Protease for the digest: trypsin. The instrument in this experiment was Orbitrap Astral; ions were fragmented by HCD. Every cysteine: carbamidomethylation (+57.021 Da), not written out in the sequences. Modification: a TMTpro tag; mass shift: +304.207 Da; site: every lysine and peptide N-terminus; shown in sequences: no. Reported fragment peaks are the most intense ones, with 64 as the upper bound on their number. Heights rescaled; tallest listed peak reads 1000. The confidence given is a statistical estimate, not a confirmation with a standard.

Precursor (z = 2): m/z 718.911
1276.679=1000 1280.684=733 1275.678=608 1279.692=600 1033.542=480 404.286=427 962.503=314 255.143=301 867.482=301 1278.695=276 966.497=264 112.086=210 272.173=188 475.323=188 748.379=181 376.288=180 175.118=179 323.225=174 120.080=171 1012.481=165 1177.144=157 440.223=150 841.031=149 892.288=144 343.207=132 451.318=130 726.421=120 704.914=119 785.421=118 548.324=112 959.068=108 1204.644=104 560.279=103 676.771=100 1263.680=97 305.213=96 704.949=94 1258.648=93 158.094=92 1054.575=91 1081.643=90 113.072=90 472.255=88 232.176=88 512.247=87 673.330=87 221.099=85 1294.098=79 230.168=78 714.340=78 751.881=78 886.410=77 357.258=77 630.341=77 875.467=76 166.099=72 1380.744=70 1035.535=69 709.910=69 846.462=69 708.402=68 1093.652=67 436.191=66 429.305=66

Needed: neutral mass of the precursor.
1435.807 Da; that is (m/z − 1.00728) times 2.

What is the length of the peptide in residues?
11 residues long.

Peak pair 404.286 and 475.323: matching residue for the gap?
Taking the difference yields 71.037, in agreement with alanine (A), residue mass 71.037.

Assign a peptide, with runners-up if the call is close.
VASSAFLNAPR (firm, 99%)

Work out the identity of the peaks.
y1 +R	175.12
y2 +P	272.17
y3 +A	343.21
y8	875.47
y9 +S	962.50
y10 +A	1033.54
b1 +V	404.29
b2 +A	475.32
b6	867.48
y1-NH3	158.09
y2-NH3	255.14
y4-NH3	440.22
a1	376.29
precursor-H2O++	709.91
imm. R-NH3	112.09
imm. F	120.08
intact tag	305.21

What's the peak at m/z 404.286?
m/z 404.286 corresponds to b1, i.e. the first residue (V), charge 1+.

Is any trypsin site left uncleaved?
No.

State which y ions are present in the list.
y1, y2, y3, y8, y9 and y10.